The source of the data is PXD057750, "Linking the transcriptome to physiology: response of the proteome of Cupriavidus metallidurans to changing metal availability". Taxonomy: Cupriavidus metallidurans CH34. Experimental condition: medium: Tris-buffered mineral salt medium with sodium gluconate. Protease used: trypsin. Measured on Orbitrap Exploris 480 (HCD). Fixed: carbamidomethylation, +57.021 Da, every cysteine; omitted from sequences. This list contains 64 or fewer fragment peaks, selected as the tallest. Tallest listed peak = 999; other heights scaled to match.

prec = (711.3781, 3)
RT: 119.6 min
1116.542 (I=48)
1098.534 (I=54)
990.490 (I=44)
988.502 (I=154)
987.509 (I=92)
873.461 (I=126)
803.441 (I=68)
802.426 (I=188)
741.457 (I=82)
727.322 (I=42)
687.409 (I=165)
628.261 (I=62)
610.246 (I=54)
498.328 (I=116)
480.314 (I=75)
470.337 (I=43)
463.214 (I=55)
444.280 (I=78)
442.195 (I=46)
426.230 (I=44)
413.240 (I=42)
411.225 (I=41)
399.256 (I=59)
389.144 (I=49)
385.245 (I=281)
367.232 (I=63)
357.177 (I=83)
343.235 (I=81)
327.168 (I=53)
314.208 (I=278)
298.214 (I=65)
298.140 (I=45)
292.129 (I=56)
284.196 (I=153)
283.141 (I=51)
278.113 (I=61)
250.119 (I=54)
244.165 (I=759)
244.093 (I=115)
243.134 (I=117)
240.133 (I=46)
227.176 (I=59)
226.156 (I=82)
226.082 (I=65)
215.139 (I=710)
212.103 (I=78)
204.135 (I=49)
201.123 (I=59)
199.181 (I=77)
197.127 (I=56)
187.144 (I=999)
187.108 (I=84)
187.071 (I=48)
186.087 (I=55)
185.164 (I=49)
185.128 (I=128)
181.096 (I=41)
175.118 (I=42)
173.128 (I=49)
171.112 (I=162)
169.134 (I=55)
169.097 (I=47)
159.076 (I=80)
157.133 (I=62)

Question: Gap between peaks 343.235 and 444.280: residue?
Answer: Delta = 101.045; match: threonine (T) (residue mass 101.048).

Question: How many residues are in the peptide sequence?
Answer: It contains 20 residues.

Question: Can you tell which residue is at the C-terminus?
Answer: K (lysine).

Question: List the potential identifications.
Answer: TLVAILENYQNADGSVTVPK (prob. 99%)

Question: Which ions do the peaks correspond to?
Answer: 157.133 -> int. AI-CO; 159.076 -> int. AD-CO; 169.097 -> int. SV-H2O; 171.112 -> int. VA; 173.128 -> int. VT-CO; 185.128 -> int. AI; 186.087 -> int. NA; 187.071 -> int. AD; 187.108 -> int. SV; 187.144 -> a2; 197.127 -> b2-H2O; 199.181 -> int. IL-CO; 201.123 -> int. VT; 215.139 -> b2; 226.082 -> int. EN-H2O; 226.156 -> y2-H2O; 227.176 -> int. IL; 243.134 -> int. LE; 244.093 -> int. EN; 244.165 -> y2; 250.119 -> int. NY-CO; 278.113 -> int. NY; 284.196 -> int. LVA; 292.129 -> int. YQ; 298.214 -> int. AIL; 314.208 -> b3; 343.235 -> y3; 357.177 -> int. LEN; 367.232 -> b4-H2O; 385.245 -> b4; 444.280 -> y4; 480.314 -> b5-H2O; 498.328 -> b5; 687.409 -> y7; 802.426 -> y8; 873.461 -> y9; 987.509 -> y10; 1098.534 -> y11-NH3

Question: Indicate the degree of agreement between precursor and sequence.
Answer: -1.7 ppm, based on a calculated m/z of 711.3793.

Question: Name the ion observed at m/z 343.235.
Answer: The ion at m/z 343.235 is y3, corresponding to the last 3 residues (VPK), charge 1+.

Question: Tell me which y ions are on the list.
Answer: y2, y3, y4, y7, y8, y9 and y10.

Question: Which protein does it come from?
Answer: Serine--tRNA ligase (serS, Q1LQJ5), residues 400 to 419.